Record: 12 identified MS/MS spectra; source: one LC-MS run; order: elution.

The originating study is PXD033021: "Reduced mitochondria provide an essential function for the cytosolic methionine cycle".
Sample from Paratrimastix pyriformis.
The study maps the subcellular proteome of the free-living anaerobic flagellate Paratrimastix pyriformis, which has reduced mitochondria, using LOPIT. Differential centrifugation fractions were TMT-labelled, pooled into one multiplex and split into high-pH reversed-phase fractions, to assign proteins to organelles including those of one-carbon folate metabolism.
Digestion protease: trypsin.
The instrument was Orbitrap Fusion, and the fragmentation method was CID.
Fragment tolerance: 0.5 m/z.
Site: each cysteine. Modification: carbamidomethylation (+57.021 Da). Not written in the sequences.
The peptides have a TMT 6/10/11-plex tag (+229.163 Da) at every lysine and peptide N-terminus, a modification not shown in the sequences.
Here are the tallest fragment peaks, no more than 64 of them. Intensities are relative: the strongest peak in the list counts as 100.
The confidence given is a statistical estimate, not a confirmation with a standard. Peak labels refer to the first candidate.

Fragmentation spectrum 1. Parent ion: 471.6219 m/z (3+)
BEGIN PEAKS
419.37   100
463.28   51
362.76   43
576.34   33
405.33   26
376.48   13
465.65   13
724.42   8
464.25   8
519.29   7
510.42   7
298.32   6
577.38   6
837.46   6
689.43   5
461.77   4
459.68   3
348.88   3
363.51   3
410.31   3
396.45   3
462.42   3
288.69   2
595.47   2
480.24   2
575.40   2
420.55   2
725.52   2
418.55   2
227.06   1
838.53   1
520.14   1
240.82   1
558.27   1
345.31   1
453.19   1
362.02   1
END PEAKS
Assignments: 463.28 (y2 +SK) | 576.34 (y3 +L) | 288.69 (y3^2) | 689.43 (y4 +I) | 480.24 (b2 +IH) | 595.47 (b3 +D) | 298.32 (b3^2) | 724.42 (b4 +E) | 362.76 (b4^2) | 837.46 (b5 +I) | 419.37 (b5^2) | 519.29 (b7^2 +LS) | 510.42 (b7-H2O^2) | 465.65 (parent-H2O^3) | 464.25 (y2 isotope) | 725.52 (b4 isotope) | 838.53 (b5 isotope)
Candidates, best first: {"IHDEILSK": "99%"}
Modified residues: only the fixed ones; Calculated monoisotopic mass: 1411.8441 Da; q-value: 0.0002; Protein's organism: Paratrimastix pyriformis; Neutral mass: 1411.844 Da

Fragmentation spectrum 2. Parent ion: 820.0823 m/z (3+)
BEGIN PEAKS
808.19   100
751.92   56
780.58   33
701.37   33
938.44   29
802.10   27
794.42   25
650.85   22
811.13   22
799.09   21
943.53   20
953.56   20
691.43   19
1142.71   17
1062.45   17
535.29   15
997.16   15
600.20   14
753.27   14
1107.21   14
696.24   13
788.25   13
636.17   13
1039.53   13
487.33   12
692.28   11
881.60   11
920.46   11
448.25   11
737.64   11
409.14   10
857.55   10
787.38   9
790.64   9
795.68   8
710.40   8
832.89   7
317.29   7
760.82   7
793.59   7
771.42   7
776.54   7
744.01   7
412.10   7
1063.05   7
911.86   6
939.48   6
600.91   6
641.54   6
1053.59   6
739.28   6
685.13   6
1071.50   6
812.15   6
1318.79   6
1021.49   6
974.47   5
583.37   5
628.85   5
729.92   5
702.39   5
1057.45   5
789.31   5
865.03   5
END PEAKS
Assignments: 448.25 (y4) | 535.29 (y5 +S) | 794.42 (y8 +GTT) | 938.44 (y10 +GS) | 1039.53 (y11 +T) | 487.33 (b3 +SGL) | 857.55 (b7) | 1318.79 (b12) | 710.40 (b13^2 +T) | 832.89 (b16^2 +TGS) | 1107.21 (b22^2) | 1142.71 (b23^2 +A) | 920.46 (y10-H2O) | 1021.49 (y11-H2O) | 650.85 (b12-H2O^2) | 701.37 (b13-H2O^2) | 751.92 (b14-H2O^2) | 780.58 (b15-H2O^2) | 953.56 (b19-H2O^2) | 997.16 (b20-H2O^2) | 1062.45 (b21-H2O^2 or y23-H2O^2) | 939.48 (y10 isotope)
Candidates, best first: {"SGLPTTAGTTTTTTGSGTTSMAAR": "99%"}
Modified residues: only the fixed ones; Calculated monoisotopic mass: 2457.2220 Da; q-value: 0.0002; Protein's organism: Paratrimastix pyriformis; Neutral mass: 2457.225 Da

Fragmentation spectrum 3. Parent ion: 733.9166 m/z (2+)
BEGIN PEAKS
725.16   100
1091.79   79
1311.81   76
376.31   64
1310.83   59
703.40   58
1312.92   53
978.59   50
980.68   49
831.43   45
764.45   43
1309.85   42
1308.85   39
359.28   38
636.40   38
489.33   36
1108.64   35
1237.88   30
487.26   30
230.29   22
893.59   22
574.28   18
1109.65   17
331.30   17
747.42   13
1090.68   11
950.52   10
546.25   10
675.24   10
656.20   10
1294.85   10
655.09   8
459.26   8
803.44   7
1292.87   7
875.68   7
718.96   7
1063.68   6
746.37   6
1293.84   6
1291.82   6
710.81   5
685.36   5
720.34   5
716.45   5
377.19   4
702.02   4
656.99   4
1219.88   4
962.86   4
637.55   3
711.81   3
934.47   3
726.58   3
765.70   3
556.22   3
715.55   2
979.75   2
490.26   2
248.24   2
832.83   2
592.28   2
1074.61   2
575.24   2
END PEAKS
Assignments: 376.31 (y1 +K) | 489.33 (y2 +L) | 636.40 (y3 +F) | 764.45 (y4 +Q) | 893.59 (y5 +E) | 980.68 (y6 +S) | 1108.64 (y7 +Q) | 359.28 (b1 +E) | 487.26 (b2 +Q) | 574.28 (b3 +S) | 703.40 (b4 +E) | 831.43 (b5 +Q) | 978.59 (b6 +F) | 747.42 (y4-NH3) | 875.68 (y5-H2O) | 1090.68 (y7-H2O) | 556.22 (b3-H2O) | 685.36 (b4-H2O) | 1074.61 (b7-NH3) | 331.30 (a1) | 459.26 (a2) | 546.25 (a3) | 803.44 (a5) | 950.52 (a6) | 1063.68 (a7) | 725.16 (parent-H2O^2) | 377.19 (y1 isotope) | 490.26 (y2 isotope) | 575.24 (b3 isotope) | 637.55 (y3 isotope) | 979.75 (b6 isotope) | 1109.65 (y7 isotope)
Candidates, best first: {"EQSEQFLK": "99%"}
Modified residues: only the fixed ones; Calculated monoisotopic mass: 1465.8182 Da; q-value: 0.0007; Protein's organism: Paratrimastix pyriformis; Neutral mass: 1465.819 Da

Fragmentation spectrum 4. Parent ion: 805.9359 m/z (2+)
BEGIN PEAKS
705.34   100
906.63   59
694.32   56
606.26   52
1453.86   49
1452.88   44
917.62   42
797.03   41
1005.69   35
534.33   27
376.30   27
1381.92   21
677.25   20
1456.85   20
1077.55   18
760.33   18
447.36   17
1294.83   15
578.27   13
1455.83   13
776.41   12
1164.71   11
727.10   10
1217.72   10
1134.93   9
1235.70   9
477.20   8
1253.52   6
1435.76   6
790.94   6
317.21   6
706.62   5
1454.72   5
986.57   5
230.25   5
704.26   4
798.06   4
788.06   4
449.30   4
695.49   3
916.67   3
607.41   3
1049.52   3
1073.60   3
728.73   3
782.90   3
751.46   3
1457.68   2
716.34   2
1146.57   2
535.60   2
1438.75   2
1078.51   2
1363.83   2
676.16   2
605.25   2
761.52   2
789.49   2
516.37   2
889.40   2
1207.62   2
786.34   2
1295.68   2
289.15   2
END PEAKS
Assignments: 376.30 (y1 +K) | 447.36 (y2 +A) | 534.33 (y3 +S) | 694.32 (y4 +C) | 906.63 (y6 +VL) | 1005.69 (y7 +V) | 1134.93 (y8 +E) | 1294.83 (y9 +C) | 317.21 (b1 +S) | 477.20 (b2 +C) | 606.26 (b3 +E) | 705.34 (b4 +V) | 917.62 (b6 +VL) | 1077.55 (b7 +C) | 1164.71 (b8 +S) | 1235.70 (b9 +A) | 516.37 (y3-H2O) | 789.49 (y5-H2O) | 786.34 (b5-H2O) | 1146.57 (b8-H2O) | 1217.72 (b9-H2O) | 289.15 (a1) | 449.30 (a2) | 578.27 (a3) | 776.41 (a5) | 1049.52 (a7) | 677.25 (a4 or y4-NH3) | 797.03 (parent-H2O^2) | 607.41 (b3 isotope) | 695.49 (y4 isotope) | 1078.51 (b7 isotope) | 1295.68 (y9 isotope)
Candidates, best first: {"SCEVVLCSAK": "99%"}
Modified residues: only the fixed ones; Calculated monoisotopic mass: 1609.8573 Da; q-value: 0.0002; Protein's organism: Paratrimastix pyriformis; Neutral mass: 1609.857 Da

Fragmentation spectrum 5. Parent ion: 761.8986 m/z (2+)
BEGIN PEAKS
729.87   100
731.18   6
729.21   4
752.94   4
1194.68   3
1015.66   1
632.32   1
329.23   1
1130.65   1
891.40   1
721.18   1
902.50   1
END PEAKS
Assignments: 1194.68 (y10) | 329.23 (b1 +V) | 632.32 (b4 +SSE) | 902.50 (b7 +AQA) | 1015.66 (b8 +L) | 752.94 (parent-H2O^2)
Candidates, best first: {"VSSEAQALM[Oxidation]WR": "90%"}
Modified residues: oxidation on M9; Calculated monoisotopic mass: 1521.7813 Da; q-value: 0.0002; Protein's organism: Paratrimastix pyriformis; Neutral mass: 1521.783 Da

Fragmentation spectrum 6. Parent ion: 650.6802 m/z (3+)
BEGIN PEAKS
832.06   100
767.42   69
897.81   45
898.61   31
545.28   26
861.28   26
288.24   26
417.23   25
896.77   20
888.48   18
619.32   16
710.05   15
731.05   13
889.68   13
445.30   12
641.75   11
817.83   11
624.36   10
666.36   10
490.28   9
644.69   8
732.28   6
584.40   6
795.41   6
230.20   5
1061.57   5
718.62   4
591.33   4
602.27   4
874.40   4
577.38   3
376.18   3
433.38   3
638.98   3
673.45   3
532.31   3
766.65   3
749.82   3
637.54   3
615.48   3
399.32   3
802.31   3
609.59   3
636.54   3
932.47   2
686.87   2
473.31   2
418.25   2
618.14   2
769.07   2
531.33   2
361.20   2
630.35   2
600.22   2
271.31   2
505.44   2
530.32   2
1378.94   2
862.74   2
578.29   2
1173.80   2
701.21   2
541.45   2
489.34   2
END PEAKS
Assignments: 288.24 (y2 +LR) | 417.23 (y3 +E) | 532.31 (y4 +D) | 545.28 (y7^2 +AEK) | 666.36 (y9^2 +LE) | 731.05 (y10^2 +E) | 795.41 (y11^2 +E) | 361.20 (b1 +M) | 490.28 (b2 +E) | 619.32 (b3 +E) | 932.47 (b6 +LEA) | 1061.57 (b7 +E) | 531.33 (b7^2) | 710.05 (b8^2 +K) | 767.42 (b9^2 +D) | 832.06 (b10^2 +E) | 888.48 (b11^2 +L) | 399.32 (y3-H2O) | 591.33 (a3) | 418.25 (y3 isotope)
Candidates, best first: {"MEELEAEKDELR": "99%"}
Modified residues: only the fixed ones; Calculated monoisotopic mass: 1949.0181 Da; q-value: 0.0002; Protein's organism: Paratrimastix pyriformis; Neutral mass: 1949.019 Da

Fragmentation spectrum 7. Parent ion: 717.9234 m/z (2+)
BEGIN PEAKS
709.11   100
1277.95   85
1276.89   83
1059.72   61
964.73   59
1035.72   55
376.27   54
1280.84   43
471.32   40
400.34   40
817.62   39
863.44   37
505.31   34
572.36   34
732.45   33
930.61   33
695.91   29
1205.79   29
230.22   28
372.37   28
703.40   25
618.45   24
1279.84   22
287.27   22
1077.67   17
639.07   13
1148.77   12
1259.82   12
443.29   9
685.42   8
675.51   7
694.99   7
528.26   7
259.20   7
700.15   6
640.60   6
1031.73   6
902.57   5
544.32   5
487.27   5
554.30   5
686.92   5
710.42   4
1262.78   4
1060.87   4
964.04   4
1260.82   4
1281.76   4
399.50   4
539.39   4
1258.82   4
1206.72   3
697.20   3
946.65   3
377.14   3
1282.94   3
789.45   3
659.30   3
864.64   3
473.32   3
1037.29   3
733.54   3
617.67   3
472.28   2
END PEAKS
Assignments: 376.27 (y1 +K) | 505.31 (y2 +E) | 618.45 (y3 +L) | 732.45 (y4 +N) | 863.44 (y5 +M) | 964.73 (y6 +T) | 1035.72 (y7 +A) | 1148.77 (y8 +L) | 287.27 (b1 +G) | 400.34 (b2 +L) | 471.32 (b3 +A) | 572.36 (b4 +T) | 703.40 (b5 +M) | 817.62 (b6 +N) | 930.61 (b7 +L) | 1059.72 (b8 +E) | 487.27 (y2-H2O) | 946.65 (y6-H2O) | 685.42 (b5-H2O) | 259.20 (a1) | 372.37 (a2) | 443.29 (a3) | 675.51 (a5) | 789.45 (a6) | 902.57 (a7) | 709.11 (parent-H2O^2) | 377.14 (y1 isotope) | 472.28 (b3 isotope) | 733.54 (y4 isotope) | 864.64 (y5 isotope) | 1060.87 (b8 isotope)
Candidates, best first: {"GLATMNLEK": "99%"}
Modified residues: only the fixed ones; Calculated monoisotopic mass: 1433.8318 Da; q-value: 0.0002; Protein's organism: Paratrimastix pyriformis; Neutral mass: 1433.832 Da

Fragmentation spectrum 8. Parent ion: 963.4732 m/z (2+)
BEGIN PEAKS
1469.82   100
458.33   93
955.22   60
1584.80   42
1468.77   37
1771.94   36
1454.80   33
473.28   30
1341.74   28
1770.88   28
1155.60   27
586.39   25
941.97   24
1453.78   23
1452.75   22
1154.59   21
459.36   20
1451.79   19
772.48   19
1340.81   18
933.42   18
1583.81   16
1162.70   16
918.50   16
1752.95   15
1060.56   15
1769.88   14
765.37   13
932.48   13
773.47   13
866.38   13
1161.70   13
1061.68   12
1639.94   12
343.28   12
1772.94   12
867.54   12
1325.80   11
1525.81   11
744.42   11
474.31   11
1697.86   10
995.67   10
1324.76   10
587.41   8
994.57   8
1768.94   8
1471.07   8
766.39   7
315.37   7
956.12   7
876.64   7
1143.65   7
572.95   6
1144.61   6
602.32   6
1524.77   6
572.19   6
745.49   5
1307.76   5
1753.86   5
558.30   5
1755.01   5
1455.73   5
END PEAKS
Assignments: 473.28 (y4) | 602.32 (y5 +E) | 765.37 (y6 +Y) | 866.38 (y7 +T) | 994.57 (y8 +Q) | 1154.59 (y9 +C) | 1340.81 (y10 +W) | 1468.77 (y11 +Q) | 1583.81 (y12 +D) | 343.28 (b1 +I) | 458.33 (b2 +D) | 586.39 (b3 +Q) | 772.48 (b4 +W) | 932.48 (b5 +C) | 1060.56 (b6 +Q) | 1161.70 (b7 +T) | 1324.76 (b8 +Y) | 1453.78 (b9 +E) | 1524.77 (b10 +A) | 1451.79 (y11-NH3) | 1143.65 (b7-H2O) | 1307.76 (b8-NH3) | 315.37 (a1) | 558.30 (a3) | 744.42 (a4) | 459.36 (b2 isotope) | 474.31 (y4 isotope) | 587.41 (b3 isotope) | 766.39 (y6 isotope) | 1061.68 (b6 isotope) | 1452.75 (y11-NH3 isotope)
Candidates, best first: {"IDQWCQTYEANIR": "99%"}
Modified residues: only the fixed ones; Calculated monoisotopic mass: 1924.9304 Da; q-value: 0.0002; Protein's organism: Paratrimastix pyriformis; Neutral mass: 1924.932 Da

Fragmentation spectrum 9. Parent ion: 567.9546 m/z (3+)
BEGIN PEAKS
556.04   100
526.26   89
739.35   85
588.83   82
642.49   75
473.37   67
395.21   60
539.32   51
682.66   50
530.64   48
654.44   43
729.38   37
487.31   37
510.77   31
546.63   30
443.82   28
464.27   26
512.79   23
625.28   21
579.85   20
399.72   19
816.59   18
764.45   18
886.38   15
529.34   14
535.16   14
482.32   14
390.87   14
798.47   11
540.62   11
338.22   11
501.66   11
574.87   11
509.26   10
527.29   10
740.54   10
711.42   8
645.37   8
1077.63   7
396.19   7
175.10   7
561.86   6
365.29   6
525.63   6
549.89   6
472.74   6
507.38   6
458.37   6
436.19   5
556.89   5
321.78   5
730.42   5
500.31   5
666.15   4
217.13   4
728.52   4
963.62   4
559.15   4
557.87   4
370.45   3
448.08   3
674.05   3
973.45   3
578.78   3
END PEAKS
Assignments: 175.10 (y1 +R) | 338.22 (y2 +Y) | 395.21 (y3 +G) | 526.26 (y4 +M) | 625.28 (y5 +V) | 739.35 (y7 +GG) | 370.45 (y7^2) | 886.38 (y8 +M[Oxidation]) | 443.82 (y8^2) | 973.45 (y9 +S) | 487.31 (y9^2) | 530.64 (y10^2 +S) | 458.37 (b2 +LD) | 529.34 (b3 +A) | 642.49 (b4 +L) | 729.38 (b5 +S) | 816.59 (b6 +S) | 963.62 (b7 +M[Oxidation]) | 482.32 (b7^2) | 510.77 (b8^2 +G) | 1077.63 (b9 +G) | 539.32 (b9^2) | 588.83 (b10^2 +V) | 654.44 (b11^2 +M) | 682.66 (b12^2 +G) | 764.45 (b13^2 +Y) | 509.26 (y4-NH3) | 711.42 (b5-H2O) | 798.47 (b6-H2O) | 473.37 (b7-H2O^2) | 579.85 (b10-H2O^2) | 645.37 (b11-H2O^2) | 396.19 (y3 isotope) | 527.29 (y4 isotope) | 730.42 (b5 isotope) | 740.54 (y7 isotope)
Candidates, best first: {"LDALSSM[Oxidation]GGVMGYR": "99%"}
Modified residues: oxidation on M7; Calculated monoisotopic mass: 1700.8429 Da; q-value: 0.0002; Protein's organism: Paratrimastix pyriformis; Neutral mass: 1700.842 Da

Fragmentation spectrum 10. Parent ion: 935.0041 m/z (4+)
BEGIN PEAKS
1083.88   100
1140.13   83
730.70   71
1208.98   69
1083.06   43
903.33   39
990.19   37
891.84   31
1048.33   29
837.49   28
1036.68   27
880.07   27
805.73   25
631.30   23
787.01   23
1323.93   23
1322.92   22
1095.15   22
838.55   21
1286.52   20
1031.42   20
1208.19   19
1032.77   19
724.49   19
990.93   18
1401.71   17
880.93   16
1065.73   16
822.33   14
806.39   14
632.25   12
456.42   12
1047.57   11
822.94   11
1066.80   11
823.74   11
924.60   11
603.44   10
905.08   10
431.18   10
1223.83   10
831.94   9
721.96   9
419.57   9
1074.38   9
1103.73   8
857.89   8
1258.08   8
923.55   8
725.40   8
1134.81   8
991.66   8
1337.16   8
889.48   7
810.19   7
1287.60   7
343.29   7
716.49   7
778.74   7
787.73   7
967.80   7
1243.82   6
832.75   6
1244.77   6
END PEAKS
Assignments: 431.18 (y4) | 631.30 (y6 +AE) | 1031.42 (y10) | 905.08 (y16^2) | 990.19 (y18^2 +VA) | 1083.06 (y20^2 +AD) | 1208.19 (y22^2 +HI) | 805.73 (y22^3) | 1258.08 (y23^2 +V) | 857.89 (y24^3 +G) | 1337.16 (y25^2 +T) | 891.84 (y25^3) | 967.80 (y27^3 +VE) | 343.29 (b1 +I) | 456.42 (b2 +L) | 724.49 (b5 +PNG) | 837.49 (b6 +L) | 1065.73 (b8 +VE) | 1223.83 (b10 +TG) | 1322.92 (b11 +V) | 730.70 (b12^2 +H) | 787.01 (b13^2 +I) | 880.07 (b15^2 +AD) | 1047.57 (y19^2 or b8-H2O) | 632.25 (y6 isotope) | 725.40 (b5 isotope) | 1066.80 (b8 isotope) | 1323.93 (b11 isotope)
Candidates, best first: {"ILPNGLVETGVHIADVAYFVRPDTAIDAEAANR": "99%"}
Modified residues: only the fixed ones; Calculated monoisotopic mass: 3735.9787 Da; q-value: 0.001; Protein's organism: Paratrimastix pyriformis; Neutral mass: 3735.987 Da

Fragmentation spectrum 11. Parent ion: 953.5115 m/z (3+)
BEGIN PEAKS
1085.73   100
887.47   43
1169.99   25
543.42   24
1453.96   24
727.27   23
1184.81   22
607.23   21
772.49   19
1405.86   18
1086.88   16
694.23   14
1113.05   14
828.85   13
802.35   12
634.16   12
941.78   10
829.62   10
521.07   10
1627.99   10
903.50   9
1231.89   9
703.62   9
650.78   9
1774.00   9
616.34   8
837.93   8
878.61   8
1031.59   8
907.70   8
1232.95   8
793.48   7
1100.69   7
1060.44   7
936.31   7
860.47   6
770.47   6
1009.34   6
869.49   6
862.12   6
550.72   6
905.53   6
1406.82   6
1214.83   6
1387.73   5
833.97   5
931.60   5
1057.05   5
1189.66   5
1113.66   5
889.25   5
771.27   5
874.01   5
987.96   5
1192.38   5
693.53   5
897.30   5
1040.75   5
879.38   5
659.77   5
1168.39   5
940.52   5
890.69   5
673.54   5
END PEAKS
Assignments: 634.16 (y5) | 860.47 (y7 +LL) | 1085.73 (y9 +PQ) | 1184.81 (y10 +V) | 1453.96 (y13 +PTA) | 727.27 (y13^2) | 1627.99 (y15 +SS) | 673.54 (b4) | 772.49 (b5 +V) | 903.50 (b6 +M) | 1031.59 (b7 +Q) | 1231.89 (b9 +SI) | 1405.86 (b11 +SS) | 703.62 (b11^2) | 802.35 (b13^2 +PT) | 837.93 (b14^2 +A) | 1774.00 (b15 +V) | 887.47 (b15^2) | 936.31 (b16^2 +P) | 1113.05 (b19^2 +QLL) | 1169.99 (b20^2 +L) | 862.12 (y16-H2O^2) | 1100.69 (b8-H2O) | 1214.83 (b9-NH3) | 793.48 (b13-H2O^2) | 878.61 (b15-H2O^2) | 543.42 (y9^2 or b3-NH3) | 616.34 (y5-H2O or b9^2) | 1086.88 (y9 isotope) | 1232.95 (b9 isotope) | 1406.82 (b11 isotope)
Candidates, best first: {"LGCIVMQSISSPTAVPQLLLCADR": "99%"}
Modified residues: only the fixed ones; Calculated monoisotopic mass: 2857.5067 Da; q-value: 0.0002; Protein's organism: Paratrimastix pyriformis; Neutral mass: 2857.513 Da

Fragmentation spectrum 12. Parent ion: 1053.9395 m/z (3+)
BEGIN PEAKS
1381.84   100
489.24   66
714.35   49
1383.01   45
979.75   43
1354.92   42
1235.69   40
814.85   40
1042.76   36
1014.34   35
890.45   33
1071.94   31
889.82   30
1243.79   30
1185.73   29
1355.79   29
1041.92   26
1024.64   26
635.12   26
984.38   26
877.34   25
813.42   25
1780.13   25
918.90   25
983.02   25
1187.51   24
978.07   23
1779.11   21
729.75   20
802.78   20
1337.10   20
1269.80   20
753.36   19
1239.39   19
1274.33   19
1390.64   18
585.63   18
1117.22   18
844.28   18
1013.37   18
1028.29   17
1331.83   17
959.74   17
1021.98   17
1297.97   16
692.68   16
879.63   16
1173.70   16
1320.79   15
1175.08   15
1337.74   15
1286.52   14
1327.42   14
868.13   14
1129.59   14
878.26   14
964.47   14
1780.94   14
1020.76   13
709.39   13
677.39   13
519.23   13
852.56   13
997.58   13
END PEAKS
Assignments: 489.24 (y2 +IK) | 877.34 (y6) | 1014.34 (y7 +H) | 1354.92 (y11) | 1779.11 (y15) | 890.45 (y15^2) | 714.35 (b4) | 813.42 (b5 +V) | 1381.84 (b11) | 1235.69 (b22^2) | 1337.74 (y11-NH3) | 979.75 (b17-H2O^2) | 1269.80 (b23-H2O^2) | 1327.42 (b24-H2O^2) | 1024.64 (y18^2 or b7-NH3) | 878.26 (y6 isotope) | 1355.79 (y11 isotope) | 1383.01 (b11 isotope) | 1780.13 (y15 isotope)
Candidates, best first: {"QIQDVIDAGVIPTLIGLLGHGESDIK": "99%"}
Modified residues: only the fixed ones; Calculated monoisotopic mass: 3158.7957 Da; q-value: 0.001; Protein's organism: Paratrimastix pyriformis; Neutral mass: 3158.797 Da